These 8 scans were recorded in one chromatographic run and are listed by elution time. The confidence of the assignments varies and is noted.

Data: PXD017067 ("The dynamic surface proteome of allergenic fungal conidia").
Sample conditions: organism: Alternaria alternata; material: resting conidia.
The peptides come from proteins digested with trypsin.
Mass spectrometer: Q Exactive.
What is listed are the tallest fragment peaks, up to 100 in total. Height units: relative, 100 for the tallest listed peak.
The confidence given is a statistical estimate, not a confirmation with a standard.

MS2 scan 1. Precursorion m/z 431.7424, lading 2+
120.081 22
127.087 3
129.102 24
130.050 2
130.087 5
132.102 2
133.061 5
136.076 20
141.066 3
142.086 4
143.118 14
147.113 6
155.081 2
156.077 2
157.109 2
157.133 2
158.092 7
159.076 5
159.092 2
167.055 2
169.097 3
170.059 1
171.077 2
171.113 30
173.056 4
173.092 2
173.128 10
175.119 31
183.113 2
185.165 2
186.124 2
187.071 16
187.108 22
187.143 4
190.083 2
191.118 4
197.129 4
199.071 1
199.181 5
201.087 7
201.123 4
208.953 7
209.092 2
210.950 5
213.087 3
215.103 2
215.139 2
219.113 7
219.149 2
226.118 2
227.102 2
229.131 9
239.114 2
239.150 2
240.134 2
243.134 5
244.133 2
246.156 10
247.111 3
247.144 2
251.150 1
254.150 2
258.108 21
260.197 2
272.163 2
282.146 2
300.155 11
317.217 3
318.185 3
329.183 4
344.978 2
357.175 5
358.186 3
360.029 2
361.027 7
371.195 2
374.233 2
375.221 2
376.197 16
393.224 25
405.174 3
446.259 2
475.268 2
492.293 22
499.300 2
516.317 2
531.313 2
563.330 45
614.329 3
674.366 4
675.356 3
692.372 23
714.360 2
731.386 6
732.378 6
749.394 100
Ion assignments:
| m/z | ion |
|---|---|
| 120.081 | imm F |
| 143.118 | a(2) |
| 157.109 | y(1)-18 |
| 158.092 | y(1)-17 |
| 171.113 | b(2) |
| 175.119 | y(1) |
| 229.131 | y(2)-17 |
| 246.156 | y(2) |
| 272.163 | a(3) |
| 282.146 | b(3)-18 |
| 300.155 | b(3) |
| 371.195 | b(4) |
| 376.197 | y(3)-17 |
| 393.224 | y(3) |
| 475.268 | y(4)-17 |
| 492.293 | y(4) |
| 563.330 | y(5) |
| 674.366 | y(6)-18 |
| 692.372 | y(6) |
Possible sequences:
- VAEAVFAR (confidence 95%)
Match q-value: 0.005; Source protein: Mitochondrial phosphate carrier protein (Ptp), putative (AFUA_1G02730, Q4WKE7); Neutral mass: 861.470 Da; Order not shown by the fragments: V1-A2

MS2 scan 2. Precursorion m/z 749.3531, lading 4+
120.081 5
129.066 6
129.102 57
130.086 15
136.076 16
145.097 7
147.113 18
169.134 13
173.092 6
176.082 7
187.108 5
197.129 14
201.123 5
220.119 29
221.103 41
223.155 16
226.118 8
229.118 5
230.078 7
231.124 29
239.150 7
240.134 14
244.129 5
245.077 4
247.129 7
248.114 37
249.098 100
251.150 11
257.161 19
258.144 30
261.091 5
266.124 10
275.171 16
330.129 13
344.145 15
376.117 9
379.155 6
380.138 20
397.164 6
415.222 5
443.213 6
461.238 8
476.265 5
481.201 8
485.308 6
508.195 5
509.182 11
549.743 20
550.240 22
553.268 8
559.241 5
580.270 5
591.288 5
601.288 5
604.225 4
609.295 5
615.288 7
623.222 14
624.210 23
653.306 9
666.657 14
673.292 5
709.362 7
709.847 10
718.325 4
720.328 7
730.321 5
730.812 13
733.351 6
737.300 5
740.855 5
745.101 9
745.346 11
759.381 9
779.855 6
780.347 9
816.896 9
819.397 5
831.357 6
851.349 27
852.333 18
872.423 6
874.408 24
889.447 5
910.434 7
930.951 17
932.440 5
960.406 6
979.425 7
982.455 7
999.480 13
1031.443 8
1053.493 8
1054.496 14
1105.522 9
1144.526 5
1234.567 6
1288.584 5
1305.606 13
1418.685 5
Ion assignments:
| m/z | ion |
|---|---|
| 129.102 | y(1)-18 |
| 130.086 | y(1)-17 |
| 147.113 | y(1) |
| 201.123 | internal DL-28 |
| 223.155 | internal HI-28 |
| 229.118 | internal DL |
| 231.124 | y(4)^2+ |
| 244.129 | internal DK |
| 245.077 | internal ED |
| 248.114 | b(2)-18 |
| 249.098 | b(2)-17 |
| 251.150 | internal HI |
| 257.161 | y(2)-18 |
| 258.144 | y(2)-17 |
| 261.091 | internal ME |
| 266.124 | b(2) |
| 275.171 | y(2) |
| 330.129 | internal DDV |
| 344.145 | internal DLD |
| 376.117 | internal MED |
| 379.155 | b(3)-18 |
| 380.138 | b(3)-17 |
| 397.164 | b(3) |
| 443.213 | internal IDDV |
| 461.238 | y(4) |
| 481.201 | internal HIDD |
| 508.195 | b(4)-18 |
| 509.182 | b(4)-17 |
| 553.268 | y(10)^2+ |
| 559.241 | b(9)-17^2+ |
| 615.288 | b(10)-18^2+ |
| 623.222 | b(5)-18 |
| 624.210 | b(5)-17 |
| 653.306 | y(12)^2+ |
| 666.657 | y(18)^3+ |
| 673.292 | b(11)-17^2+ |
| 709.362 | y(19)^3+ |
| 709.847 | y(13)^2+ |
| 730.321 | b(12)-18^2+ |
| 730.812 | b(12)-17^2+ |
| 733.351 | y(7) |
| 737.300 | b(6)-17 |
| 745.101 | precursor-17^4+ |
| 745.346 | precursor-17^4+ iso1 |
| 759.381 | y(14)^2+ |
| 779.855 | b(13)-18^2+ |
| 780.347 | b(13)-17^2+ |
| 816.896 | y(15)^2+ |
| 872.423 | y(8)-17 |
| 874.408 | y(16)^2+ |
| 889.447 | y(8) |
| 910.434 | y(24)^3+ |
| 930.951 | y(17)^2+ |
| 979.425 | b(8)-18 |
| 999.480 | y(18)^2+ |
| 1105.522 | y(10) |
| 1234.567 | y(11) |
| 1288.584 | y(12)-17 |
| 1305.606 | y(12) |
| 1418.685 | y(13) |
Possible sequences:
- QHMEDLDKHIDDVIAESERSGQGEQK (confidence 99%)
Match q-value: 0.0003; Source protein: ATPase inhibitor, mitochondrial (AA0117_g9339, A0A177D7J9); Neutral mass: 2993.383 Da; Order not shown by the fragments: Q1-H2, E4-D7, S17-E18, S20-Q22, G23-E24

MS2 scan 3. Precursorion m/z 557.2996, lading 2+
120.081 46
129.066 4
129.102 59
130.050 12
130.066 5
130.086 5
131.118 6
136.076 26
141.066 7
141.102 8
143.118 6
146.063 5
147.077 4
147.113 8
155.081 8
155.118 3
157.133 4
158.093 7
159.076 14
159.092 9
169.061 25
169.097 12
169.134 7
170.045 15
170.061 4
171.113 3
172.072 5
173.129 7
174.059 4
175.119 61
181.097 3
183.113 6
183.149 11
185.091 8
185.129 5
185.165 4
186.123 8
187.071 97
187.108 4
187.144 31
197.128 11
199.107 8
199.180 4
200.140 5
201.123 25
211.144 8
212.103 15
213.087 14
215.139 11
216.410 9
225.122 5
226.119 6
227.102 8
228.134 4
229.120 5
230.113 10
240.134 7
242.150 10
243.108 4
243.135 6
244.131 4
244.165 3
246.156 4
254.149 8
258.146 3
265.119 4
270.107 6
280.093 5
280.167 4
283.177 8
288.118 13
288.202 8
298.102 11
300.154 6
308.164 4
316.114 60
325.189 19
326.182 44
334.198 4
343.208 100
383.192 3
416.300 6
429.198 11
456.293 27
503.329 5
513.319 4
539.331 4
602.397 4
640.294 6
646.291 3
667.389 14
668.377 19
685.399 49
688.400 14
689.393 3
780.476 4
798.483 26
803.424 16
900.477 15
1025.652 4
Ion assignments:
| m/z | ion |
|---|---|
| 130.050 | b(1) |
| 141.102 | internal PA-28 |
| 158.093 | y(1)-17 |
| 159.076 | a(2) |
| 169.061 | b(2)-18 |
| 169.097 | internal PA |
| 175.119 | y(1) |
| 183.149 | internal IP-28 |
| 187.071 | b(2) |
| 187.144 | internal TI-28 |
| 197.128 | internal TI-18 |
| 211.144 | internal IP |
| 212.103 | internal QT-18 |
| 215.139 | internal TI |
| 225.122 | internal EL-18 |
| 230.113 | internal QT |
| 242.150 | internal LQ |
| 243.135 | internal EL |
| 246.156 | y(2) |
| 288.118 | a(3) |
| 298.102 | b(3)-18 |
| 300.154 | internal GEL |
| 316.114 | b(3) |
| 326.182 | y(3)-17 |
| 334.198 | y(6)-18^2+ |
| 343.208 | y(3) |
| 429.198 | b(4) |
| 456.293 | y(4) |
| 539.331 | y(5)-18 |
| 640.294 | b(6)-18 |
| 667.389 | y(6)-18 |
| 668.377 | y(6)-17 |
| 685.399 | y(6) |
| 780.476 | y(7)-18 |
| 798.483 | y(7) |
Possible sequences:
- (+42.01)-SGELQTIPAR (confidence 99%)
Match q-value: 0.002; Neutral mass: 1112.585 Da; Order not shown by the fragments: Q5-T6

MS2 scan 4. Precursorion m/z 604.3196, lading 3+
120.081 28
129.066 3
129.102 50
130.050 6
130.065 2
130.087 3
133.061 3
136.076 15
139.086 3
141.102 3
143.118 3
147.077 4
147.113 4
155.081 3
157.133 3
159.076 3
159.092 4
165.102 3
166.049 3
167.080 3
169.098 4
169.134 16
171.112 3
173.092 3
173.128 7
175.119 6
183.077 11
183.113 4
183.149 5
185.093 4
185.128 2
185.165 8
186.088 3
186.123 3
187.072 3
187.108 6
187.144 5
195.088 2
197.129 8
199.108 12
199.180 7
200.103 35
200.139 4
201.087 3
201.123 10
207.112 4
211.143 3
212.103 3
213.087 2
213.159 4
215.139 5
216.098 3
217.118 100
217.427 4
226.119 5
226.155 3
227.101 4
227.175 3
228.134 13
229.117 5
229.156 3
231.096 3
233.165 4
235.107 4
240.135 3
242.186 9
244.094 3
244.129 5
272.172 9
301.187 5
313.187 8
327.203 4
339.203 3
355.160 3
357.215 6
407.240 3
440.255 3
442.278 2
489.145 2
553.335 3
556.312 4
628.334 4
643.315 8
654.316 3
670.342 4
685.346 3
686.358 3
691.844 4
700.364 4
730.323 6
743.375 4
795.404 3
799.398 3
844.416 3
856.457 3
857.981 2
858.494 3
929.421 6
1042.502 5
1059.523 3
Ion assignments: none made
Possible sequences: not identified
Neutral mass: 1809.937 Da

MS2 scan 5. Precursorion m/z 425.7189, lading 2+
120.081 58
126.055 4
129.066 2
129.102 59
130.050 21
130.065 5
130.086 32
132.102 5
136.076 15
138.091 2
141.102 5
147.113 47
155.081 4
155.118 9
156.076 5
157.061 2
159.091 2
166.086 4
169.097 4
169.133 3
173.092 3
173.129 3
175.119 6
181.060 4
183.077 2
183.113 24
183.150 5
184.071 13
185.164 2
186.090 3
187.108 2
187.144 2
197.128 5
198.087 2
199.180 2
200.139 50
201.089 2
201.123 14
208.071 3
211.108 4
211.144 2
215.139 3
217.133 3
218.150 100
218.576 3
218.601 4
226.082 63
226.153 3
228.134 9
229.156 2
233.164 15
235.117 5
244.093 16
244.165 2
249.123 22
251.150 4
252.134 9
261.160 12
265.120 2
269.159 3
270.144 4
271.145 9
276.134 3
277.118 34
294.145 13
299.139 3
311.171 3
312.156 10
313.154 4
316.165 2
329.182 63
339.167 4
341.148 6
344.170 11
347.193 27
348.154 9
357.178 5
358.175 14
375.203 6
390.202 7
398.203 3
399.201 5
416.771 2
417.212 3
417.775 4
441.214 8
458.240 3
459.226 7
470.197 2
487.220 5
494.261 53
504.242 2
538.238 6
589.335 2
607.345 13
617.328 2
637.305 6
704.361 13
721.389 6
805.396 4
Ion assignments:
| m/z | ion |
|---|---|
| 120.081 | imm F |
| 129.102 | y(1)-18 |
| 130.050 | b(1) |
| 130.086 | y(1)-17 |
| 147.113 | y(1) |
| 173.092 | internal EA-28 |
| 183.077 | internal EA-18 |
| 200.139 | y(2)-18 |
| 201.089 | internal EA |
| 201.123 | y(2)-17 |
| 218.150 | y(2) |
| 226.082 | b(2)-18 |
| 228.134 | internal NL |
| 233.164 | internal LF-28 |
| 244.093 | b(2) |
| 249.123 | internal FE-28 |
| 261.160 | internal LF |
| 277.118 | internal FE |
| 329.182 | a(3) |
| 339.167 | b(3)-18 |
| 347.193 | y(3) |
| 348.154 | internal FEA |
| 357.178 | b(3) |
| 375.203 | internal NLF |
| 390.202 | internal LFE |
| 487.220 | b(4)-17 |
| 494.261 | y(4) |
| 504.242 | b(4) |
| 589.335 | y(5)-18 |
| 607.345 | y(5) |
| 704.361 | y(6)-17 |
| 721.389 | y(6) |
Possible sequences:
- (+42.01)-SNLFEAK (confidence 95%)
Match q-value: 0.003; Neutral mass: 849.423 Da; Order not shown by the fragments: none

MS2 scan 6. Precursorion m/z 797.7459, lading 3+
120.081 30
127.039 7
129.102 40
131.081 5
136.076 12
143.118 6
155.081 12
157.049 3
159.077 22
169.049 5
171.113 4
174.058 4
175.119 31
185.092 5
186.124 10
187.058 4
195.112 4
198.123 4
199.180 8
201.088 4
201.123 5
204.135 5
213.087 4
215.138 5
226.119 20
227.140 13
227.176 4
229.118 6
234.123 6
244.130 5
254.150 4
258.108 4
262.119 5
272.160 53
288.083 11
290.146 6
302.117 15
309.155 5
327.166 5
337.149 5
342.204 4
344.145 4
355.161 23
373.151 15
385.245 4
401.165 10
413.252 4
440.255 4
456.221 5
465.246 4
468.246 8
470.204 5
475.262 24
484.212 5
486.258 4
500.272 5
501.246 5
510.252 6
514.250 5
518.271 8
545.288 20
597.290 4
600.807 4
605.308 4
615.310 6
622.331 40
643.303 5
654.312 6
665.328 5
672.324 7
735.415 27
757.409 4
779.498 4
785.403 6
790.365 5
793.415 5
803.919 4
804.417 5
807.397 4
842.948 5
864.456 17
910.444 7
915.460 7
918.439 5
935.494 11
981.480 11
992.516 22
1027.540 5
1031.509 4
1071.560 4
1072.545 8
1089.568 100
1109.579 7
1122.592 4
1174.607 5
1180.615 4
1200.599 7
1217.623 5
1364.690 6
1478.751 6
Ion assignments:
| m/z | ion |
|---|---|
| 120.081 | imm F |
| 131.081 | a(2) |
| 143.118 | internal GL-28 |
| 155.081 | internal PG |
| 159.077 | b(2) |
| 171.113 | internal GL |
| 175.119 | y(1) |
| 186.124 | internal GK |
| 198.123 | internal QP-28 |
| 199.180 | internal LL-28 |
| 201.088 | internal AE |
| 201.123 | internal LD-28 |
| 226.119 | internal QP |
| 227.176 | internal LL |
| 229.118 | internal LD |
| 234.123 | internal NF-28 |
| 244.130 | internal KD |
| 254.150 | b(3)-18 |
| 258.108 | internal GAE |
| 262.119 | internal NF |
| 272.160 | b(3) |
| 288.083 | internal DDG |
| 290.146 | y(2) |
| 342.204 | internal LLD |
| 344.145 | internal LDD |
| 355.161 | internal PGAE |
| 385.245 | b(4) |
| 401.165 | internal LDDG |
| 413.252 | internal GIKN |
| 468.246 | y(8)^2+ |
| 475.262 | y(4) |
| 500.272 | b(5) |
| 518.271 | internal KNFQ |
| 545.288 | y(10)^2+ |
| 597.290 | b(6)-18 |
| 600.807 | y(11)-17^2+ |
| 605.308 | y(5)-17 |
| 615.310 | internal PGAEIF |
| 622.331 | y(5) |
| 654.312 | b(7)-18 |
| 672.324 | b(7) |
| 735.415 | y(6) |
| 757.409 | a(8) |
| 785.403 | b(8) |
| 803.919 | y(14)^2+ |
| 804.417 | y(14)^2+ iso1 |
| 864.456 | y(7) |
| 935.494 | y(8) |
| 992.516 | y(9) |
| 1027.540 | b(10) |
| 1071.560 | y(10)-18 |
| 1072.545 | y(10)-17 |
| 1089.568 | y(10) |
| 1174.607 | b(11) |
| 1200.599 | y(11)-17 |
| 1217.623 | y(11) |
| 1364.690 | y(12) |
| 1478.751 | y(13) |
Possible sequences:
- TGLLDDGIKNFQPGAEIFGKDR (confidence 99%)
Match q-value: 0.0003; Source protein: CENP-V/GFA domain-containing protein (AA0117_g12246, A0A177DCA8); Neutral mass: 2390.216 Da; Order not shown by the fragments: T1-G2, D6-G7, G19-K20

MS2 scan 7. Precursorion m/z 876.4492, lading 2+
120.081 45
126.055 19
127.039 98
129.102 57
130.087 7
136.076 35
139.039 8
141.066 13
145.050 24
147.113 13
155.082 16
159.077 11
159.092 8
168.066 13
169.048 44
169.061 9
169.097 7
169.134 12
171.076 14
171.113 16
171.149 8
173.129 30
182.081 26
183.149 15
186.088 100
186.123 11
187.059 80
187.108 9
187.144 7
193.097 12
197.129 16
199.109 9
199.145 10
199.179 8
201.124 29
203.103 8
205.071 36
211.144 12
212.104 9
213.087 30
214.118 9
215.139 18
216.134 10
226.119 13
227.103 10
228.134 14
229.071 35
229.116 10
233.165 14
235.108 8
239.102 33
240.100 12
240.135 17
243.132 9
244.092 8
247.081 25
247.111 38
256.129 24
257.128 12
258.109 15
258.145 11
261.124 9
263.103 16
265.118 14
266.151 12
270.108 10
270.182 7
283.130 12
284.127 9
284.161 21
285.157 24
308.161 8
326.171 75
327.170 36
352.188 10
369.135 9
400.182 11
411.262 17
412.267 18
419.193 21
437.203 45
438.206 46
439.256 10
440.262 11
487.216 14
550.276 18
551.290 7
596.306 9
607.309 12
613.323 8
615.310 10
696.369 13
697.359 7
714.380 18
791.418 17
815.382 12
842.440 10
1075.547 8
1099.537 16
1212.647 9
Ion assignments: none made
Possible sequences: unidentified
Neutral mass: 1750.884 Da

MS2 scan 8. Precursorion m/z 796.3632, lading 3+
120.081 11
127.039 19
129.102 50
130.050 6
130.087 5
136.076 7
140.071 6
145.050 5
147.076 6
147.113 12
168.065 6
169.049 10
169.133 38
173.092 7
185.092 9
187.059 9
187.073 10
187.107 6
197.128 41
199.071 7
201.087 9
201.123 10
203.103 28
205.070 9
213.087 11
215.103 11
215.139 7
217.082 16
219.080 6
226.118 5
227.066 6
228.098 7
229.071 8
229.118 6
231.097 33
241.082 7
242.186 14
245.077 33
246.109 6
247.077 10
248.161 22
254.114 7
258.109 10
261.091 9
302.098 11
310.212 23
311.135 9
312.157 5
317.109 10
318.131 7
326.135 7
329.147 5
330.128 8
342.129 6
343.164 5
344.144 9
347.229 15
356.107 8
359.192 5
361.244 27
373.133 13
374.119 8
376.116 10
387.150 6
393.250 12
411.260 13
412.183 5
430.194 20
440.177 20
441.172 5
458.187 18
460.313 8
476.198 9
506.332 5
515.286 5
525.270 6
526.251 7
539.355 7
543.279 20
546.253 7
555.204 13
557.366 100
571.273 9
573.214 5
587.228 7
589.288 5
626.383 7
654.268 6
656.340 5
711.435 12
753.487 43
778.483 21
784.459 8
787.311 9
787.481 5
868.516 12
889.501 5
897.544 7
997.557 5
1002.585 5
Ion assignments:
| m/z | ion |
|---|---|
| 129.102 | y(1)-18 |
| 130.087 | y(1)-17 |
| 147.113 | y(1) |
| 173.092 | a(2) |
| 201.087 | b(2) |
| 248.161 | y(2) |
| 254.114 | b(3)-18 |
| 258.109 | internal AGE |
| 302.098 | internal GED |
| 310.212 | internal PVL |
| 311.135 | b(4)-18 |
| 312.157 | internal DPV |
| 326.135 | internal EDV-18 |
| 329.147 | b(4) |
| 330.128 | internal DVD |
| 342.129 | internal EDP |
| 344.144 | internal EDV |
| 356.107 | internal DEE-18 |
| 361.244 | y(3) |
| 373.133 | internal AGED |
| 374.119 | internal DEE |
| 376.116 | internal DME |
| 393.250 | internal PVPV |
| 411.260 | internal PVLT |
| 430.194 | a(5) |
| 440.177 | b(5)-18 |
| 458.187 | b(5) |
| 460.313 | y(4) |
| 506.332 | internal PVPVL |
| 539.355 | y(5)-18 |
| 555.204 | b(6)-18 |
| 557.366 | y(5) |
| 573.214 | b(6) |
| 654.268 | b(7)-18 |
| 753.487 | y(7) |
| 787.311 | b(8) |
| 868.516 | y(8) |
| 997.557 | y(9) |
Possible sequences:
- EAAGEDVDMEVDEEDPVPVLTK (confidence 99%)
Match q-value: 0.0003; Source protein: AAA ATPase (AA0117_g7251, A0A177DV76); Neutral mass: 2386.068 Da; Order not shown by the fragments: E1-A2, A3-G4, V7-D8, M9-E13, P16-V17